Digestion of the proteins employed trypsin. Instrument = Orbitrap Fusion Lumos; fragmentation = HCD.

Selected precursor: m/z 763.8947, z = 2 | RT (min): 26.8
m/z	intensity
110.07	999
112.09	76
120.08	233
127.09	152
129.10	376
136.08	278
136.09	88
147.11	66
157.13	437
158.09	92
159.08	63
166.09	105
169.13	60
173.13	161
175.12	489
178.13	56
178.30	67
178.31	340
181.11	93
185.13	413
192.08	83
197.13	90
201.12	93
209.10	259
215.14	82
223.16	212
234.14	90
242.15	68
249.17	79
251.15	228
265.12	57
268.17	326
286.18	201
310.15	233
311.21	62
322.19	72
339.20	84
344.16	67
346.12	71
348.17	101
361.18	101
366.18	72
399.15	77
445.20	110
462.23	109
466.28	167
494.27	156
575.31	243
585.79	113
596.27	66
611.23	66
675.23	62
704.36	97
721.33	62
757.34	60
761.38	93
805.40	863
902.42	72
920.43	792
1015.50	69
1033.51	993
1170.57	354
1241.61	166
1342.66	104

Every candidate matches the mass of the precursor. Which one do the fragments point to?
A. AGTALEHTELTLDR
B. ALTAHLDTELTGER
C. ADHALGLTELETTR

Final answer: B, ALTAHLDTELTGER.

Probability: 99%
Peak assignments:
175.12	y1 +R
361.18	y3 +GE
462.23	y4 +T
575.31	y5 +L
704.36	y6 +E
805.40	y7 +T
920.43	y8 +D
1033.51	y9 +L
1170.57	y10 +H
585.79	y10^2
1241.61	y11 +A
1342.66	y12 +T
185.13	b2 +AL
286.18	b3 +T
494.27	b5 +AH
158.09	y1-NH3
344.16	y3-NH3
445.20	y4-NH3
902.42	y8-H2O
1015.50	y9-H2O
268.17	b3-H2O
339.20	b4-H2O
157.13	a2
466.28	a5
159.08	internal-TG
181.11	internal-AH-CO
197.13	internal-LT-H2O
209.10	internal-AH
215.14	internal-LT
223.16	internal-HL-CO
251.15	internal-HL
310.15	internal-TAH
322.19	internal-AHL
346.12	internal-DTE
366.18	internal-HLD
110.07	immonium H
112.09	immonium R-NH3